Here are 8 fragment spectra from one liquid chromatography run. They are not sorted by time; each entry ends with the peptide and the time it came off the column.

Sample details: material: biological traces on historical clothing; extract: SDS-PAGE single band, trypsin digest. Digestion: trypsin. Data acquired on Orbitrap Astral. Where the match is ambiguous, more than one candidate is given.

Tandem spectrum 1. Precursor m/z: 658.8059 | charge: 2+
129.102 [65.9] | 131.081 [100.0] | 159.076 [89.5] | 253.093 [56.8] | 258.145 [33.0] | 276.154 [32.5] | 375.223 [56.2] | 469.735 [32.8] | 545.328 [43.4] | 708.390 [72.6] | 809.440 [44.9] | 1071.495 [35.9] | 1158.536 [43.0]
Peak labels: y2 at 276.15, y3 at 375.22, y5 at 545.33, y6 at 708.39, y7 at 809.44, y9 at 1071.50, y10 at 1158.54, b2 at 159.08, y1-H2O at 129.10, y2-H2O at 258.15, y8-H2O^2 at 469.74, a2 at 131.08
Putative IDs: {"SASDM[+15.9949]TYGLVEK": 0.99}
Recorded at 17.9 min

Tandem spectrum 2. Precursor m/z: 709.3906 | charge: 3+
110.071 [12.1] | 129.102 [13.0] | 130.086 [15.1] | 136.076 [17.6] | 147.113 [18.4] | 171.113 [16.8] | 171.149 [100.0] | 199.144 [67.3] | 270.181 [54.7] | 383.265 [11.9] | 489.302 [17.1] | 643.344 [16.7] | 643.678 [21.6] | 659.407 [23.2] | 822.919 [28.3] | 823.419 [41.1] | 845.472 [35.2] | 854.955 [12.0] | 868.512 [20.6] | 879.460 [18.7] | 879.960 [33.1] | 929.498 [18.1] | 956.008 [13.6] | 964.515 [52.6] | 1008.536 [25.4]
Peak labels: y1 at 147.11, y5 at 489.30, y7 at 659.41, y9 at 845.47, y10 at 1008.54, y15^2 at 822.92, y16^2 at 879.46, y18^2 at 964.52, y18^3 at 643.34, b2 at 199.14, b3 at 270.18, b16^2 at 854.96, y1-H2O at 129.10, y1-NH3 at 130.09, y18-NH3^2 at 956.01, a2 at 171.15, internal-VA at 171.11, internal-VAVL at 383.27, imm. H at 110.07, imm. Y at 136.08, y18^3+i at 643.68, y15^2+i at 823.42, y16^2+i at 879.96
Putative IDs: {"VVAVLHDKQQYGEGIATAVK": 0.99}
Recorded at 20.4 min

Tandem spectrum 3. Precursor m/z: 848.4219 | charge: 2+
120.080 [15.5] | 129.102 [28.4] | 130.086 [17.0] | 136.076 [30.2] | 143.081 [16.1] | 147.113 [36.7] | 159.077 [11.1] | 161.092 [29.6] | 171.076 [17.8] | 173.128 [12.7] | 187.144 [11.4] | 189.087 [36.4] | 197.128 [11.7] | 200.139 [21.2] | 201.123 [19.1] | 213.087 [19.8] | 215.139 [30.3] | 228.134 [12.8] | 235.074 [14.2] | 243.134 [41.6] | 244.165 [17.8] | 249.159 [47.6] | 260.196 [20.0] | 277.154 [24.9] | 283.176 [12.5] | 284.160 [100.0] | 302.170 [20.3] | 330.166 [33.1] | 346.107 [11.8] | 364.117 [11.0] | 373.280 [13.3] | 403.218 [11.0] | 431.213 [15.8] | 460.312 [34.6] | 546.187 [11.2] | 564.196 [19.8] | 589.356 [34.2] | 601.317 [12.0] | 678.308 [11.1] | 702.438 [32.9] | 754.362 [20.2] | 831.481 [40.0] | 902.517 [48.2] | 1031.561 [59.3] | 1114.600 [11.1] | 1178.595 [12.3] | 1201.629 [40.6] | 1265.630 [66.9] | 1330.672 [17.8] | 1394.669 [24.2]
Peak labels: y1 at 147.11, y2 at 260.20, y3 at 373.28, y4 at 460.31, y5 at 589.36, y6 at 702.44, y7 at 831.48, y8 at 902.52, y9 at 1031.56, y10 at 1178.60, y11 at 1265.63, y12 at 1394.67, b2 at 189.09, b3 at 302.17, b4 at 431.21, y1-H2O at 129.10, y1-NH3 at 130.09, y10-CH4SO at 1114.60, y11-CH4SO at 1201.63, y12-CH4SO at 1330.67, b2-H2O at 171.08, b3-H2O at 284.16, a2 at 161.09, a4 at 403.22, internal-SL-CO at 173.13, internal-SL at 201.12, internal-LE-CO at 215.14, internal-SM[+15.9949] at 235.07, internal-LE at 243.13, internal-SLE at 330.17, internal-ESM[+15.9949]-H2O at 346.11, internal-ESM[+15.9949] at 364.12
Putative IDs: {"TSLESM[+15.9949]EAEIESLLK": 0.99}
Recorded at 31.4 min

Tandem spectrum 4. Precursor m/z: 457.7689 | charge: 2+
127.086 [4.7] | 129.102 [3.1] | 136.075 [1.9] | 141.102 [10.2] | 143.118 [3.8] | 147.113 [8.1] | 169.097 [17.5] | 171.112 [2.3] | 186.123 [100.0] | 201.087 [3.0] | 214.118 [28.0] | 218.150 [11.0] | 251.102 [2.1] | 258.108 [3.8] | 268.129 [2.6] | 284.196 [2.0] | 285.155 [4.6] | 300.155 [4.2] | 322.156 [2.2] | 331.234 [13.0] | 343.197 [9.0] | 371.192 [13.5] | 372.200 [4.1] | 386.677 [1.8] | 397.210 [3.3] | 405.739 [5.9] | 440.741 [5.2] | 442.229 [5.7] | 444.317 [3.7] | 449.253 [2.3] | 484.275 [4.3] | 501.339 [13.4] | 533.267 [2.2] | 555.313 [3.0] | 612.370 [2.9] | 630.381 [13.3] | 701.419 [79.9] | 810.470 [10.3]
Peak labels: y1 at 147.11, y2 at 218.15, y3 at 331.23, y4 at 444.32, y5 at 501.34, y6 at 630.38, y7 at 701.42, b2 at 214.12, b3 at 285.16, y1-H2O at 129.10, y6-H2O at 612.37, b3-NH3 at 268.13, a2 at 186.12, precursor-NH3^2 at 449.25, internal-VA-CO at 143.12, internal-VA at 171.11, internal-AE at 201.09, internal-AEG at 258.11, internal-GII at 284.20, internal-VAE at 300.16, internal-AEGI at 371.19
Putative IDs: {"NVAEGIIAK": 0.99}
Recorded at 18.1 min

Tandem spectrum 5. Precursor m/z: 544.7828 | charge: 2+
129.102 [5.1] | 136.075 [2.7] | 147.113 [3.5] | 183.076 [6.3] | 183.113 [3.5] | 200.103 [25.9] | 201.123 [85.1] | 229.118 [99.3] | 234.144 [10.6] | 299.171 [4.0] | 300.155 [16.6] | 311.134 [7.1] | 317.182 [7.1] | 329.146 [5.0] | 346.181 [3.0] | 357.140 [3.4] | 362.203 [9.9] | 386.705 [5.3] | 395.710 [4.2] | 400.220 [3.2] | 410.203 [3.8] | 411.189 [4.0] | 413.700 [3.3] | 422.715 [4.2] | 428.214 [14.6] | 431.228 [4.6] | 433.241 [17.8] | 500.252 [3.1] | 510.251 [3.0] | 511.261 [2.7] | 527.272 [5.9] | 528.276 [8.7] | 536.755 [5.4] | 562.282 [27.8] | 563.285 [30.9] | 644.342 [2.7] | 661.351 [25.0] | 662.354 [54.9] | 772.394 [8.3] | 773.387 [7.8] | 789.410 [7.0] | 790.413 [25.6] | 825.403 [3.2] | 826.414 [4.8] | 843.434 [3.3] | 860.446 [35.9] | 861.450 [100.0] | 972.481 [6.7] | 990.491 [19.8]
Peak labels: y1 at 147.11, y2 at 234.14, y3 at 362.20, y4 at 433.24, y5 at 562.28, y6 at 661.35, y7 at 789.41, y8 at 860.45, b2 at 229.12, b3 at 300.16, b4 at 428.21, y1-H2O at 129.10, b4-H2O at 410.20, b4-NH3 at 411.19, b5-NH3 at 510.25, a2 at 201.12, a4 at 400.22, internal-AQ at 200.10, internal-AQV at 299.17, internal-EAQ-H2O at 311.13, internal-EAQ at 329.15
Putative IDs: {"VEAQVEAQSK": 0.99}
Recorded at 10.1 min

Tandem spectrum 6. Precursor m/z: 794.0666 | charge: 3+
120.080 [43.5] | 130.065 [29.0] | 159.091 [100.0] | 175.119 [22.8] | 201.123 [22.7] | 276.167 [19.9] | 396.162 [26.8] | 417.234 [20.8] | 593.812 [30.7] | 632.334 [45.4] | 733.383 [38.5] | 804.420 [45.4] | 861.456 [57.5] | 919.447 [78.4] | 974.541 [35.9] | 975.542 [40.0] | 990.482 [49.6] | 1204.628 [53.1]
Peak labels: y1 at 175.12, y2 at 276.17, y6 at 632.33, y7 at 733.38, y8 at 804.42, y9 at 919.45, y10 at 990.48, b4 at 396.16, b9 at 861.46, b10 at 974.54, b12 at 1204.63, b12-H2O^2 at 593.81, imm. W at 159.09, b10+i at 975.54
Putative IDs: {"NSGHPVVGLITEWADATGAVETR": 0.99}
Recorded at 31.3 min

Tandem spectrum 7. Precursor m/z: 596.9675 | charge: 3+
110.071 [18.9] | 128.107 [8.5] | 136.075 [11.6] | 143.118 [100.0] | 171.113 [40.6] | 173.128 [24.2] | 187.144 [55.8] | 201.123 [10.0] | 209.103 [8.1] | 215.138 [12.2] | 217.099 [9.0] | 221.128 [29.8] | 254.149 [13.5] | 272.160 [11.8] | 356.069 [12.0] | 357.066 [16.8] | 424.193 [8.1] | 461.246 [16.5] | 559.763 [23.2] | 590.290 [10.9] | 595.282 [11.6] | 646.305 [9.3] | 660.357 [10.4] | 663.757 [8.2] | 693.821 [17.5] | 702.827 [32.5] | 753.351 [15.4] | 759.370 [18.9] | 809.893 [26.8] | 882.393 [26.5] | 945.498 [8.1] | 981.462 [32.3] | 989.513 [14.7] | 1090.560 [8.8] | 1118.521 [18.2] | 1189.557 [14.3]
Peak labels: y5 at 590.29, y6 at 753.35, y7 at 882.39, y8 at 981.46, y9 at 1118.52, y9^2 at 559.76, y10 at 1189.56, y10^2 at 595.28, y12^2 at 702.83, y13^2 at 759.37, y14^2 at 809.89, b2 at 171.11, b3 at 272.16, y12-H2O^2 at 693.82, b3-H2O at 254.15, a2 at 143.12, internal-IT-CO at 187.14, internal-AH at 209.10, internal-IT at 215.14, internal-NTAH at 424.19, imm. H at 110.07, imm. Y at 136.08
Putative IDs: {"GITINTAHVEYDSNVR": 0.99}
Recorded at 20.0 min

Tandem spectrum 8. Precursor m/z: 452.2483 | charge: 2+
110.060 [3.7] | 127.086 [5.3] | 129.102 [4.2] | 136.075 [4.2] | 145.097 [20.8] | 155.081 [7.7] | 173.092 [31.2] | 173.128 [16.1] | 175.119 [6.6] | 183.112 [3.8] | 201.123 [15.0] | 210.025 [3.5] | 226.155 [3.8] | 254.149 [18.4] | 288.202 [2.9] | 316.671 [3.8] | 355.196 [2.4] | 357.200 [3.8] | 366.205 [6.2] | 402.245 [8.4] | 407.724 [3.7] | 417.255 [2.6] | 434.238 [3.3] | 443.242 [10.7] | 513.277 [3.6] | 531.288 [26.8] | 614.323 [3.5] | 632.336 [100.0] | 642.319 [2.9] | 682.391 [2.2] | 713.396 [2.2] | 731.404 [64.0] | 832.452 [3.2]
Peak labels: y1 at 175.12, y2 at 288.20, y3 at 402.25, y4 at 531.29, y5 at 632.34, y5^2 at 316.67, y6 at 731.40, y6^2 at 366.21, y7 at 832.45, b2 at 173.09, y4-H2O at 513.28, y5-H2O at 614.32, y6-H2O at 713.40, y6-H2O^2 at 357.20, y7-H2O^2 at 407.72, b2-H2O at 155.08, b3-H2O at 254.15, b4-H2O at 355.20, a2 at 145.10, precursor-H2O^2 at 443.24, internal-TV-CO at 173.13, internal-TV-H2O at 183.11, internal-TV at 201.12
Putative IDs: {"ATVTENLR": 0.99}
Recorded at 13.8 min